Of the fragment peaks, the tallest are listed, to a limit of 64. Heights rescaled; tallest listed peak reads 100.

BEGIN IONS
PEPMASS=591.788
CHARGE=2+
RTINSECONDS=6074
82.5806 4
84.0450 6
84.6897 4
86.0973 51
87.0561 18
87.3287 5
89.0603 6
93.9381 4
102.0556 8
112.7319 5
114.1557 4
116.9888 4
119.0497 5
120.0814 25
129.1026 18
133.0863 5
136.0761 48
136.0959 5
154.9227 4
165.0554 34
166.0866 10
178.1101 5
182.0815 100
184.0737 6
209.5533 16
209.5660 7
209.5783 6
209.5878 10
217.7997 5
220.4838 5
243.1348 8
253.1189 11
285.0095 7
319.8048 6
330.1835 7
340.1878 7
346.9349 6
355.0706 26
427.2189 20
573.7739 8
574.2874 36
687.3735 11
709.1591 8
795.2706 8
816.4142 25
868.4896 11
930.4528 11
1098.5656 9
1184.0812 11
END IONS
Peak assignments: {"y1": 182.0815, "y2": 253.1189, "b4": 427.2189, "b5": 574.2874, "b6": 687.3735, "b7": 816.4142, "b8": 930.4528, "internal-IE": 243.1348, "internal-PIE": 340.1878, "Imm-E-18": 84.0450, "Imm-L/I": 86.0973, "Imm-N": 87.0561, "Imm-E": 102.0556, "Imm-F": 120.0814, "Imm-Y": 136.0761}
Best hit: SPIEFLENAY
Match confidence: 99%
Modified residues: none; Formula: C55H79N11O18; Calculated monoisotopic mass: 1181.5605 Da; Intensity explained: 57%; Bonds covered: 6 of 9; Protein match: Lanosterol 14-alpha demethylase (CYP51A1, Q16850); Residues whose order the peaks leave open: S1-E4

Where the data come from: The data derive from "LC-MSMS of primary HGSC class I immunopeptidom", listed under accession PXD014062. This sample is of Homo sapiens origin. Sample details: material: ovarian tumor tissue; clinical group: high-grade serous ovarian carcinoma; extract: MHC class I immunoprecipitated peptides (W6/32). Which protease was used? None; the peptides were measured undigested. Data were collected on Q Exactive HF.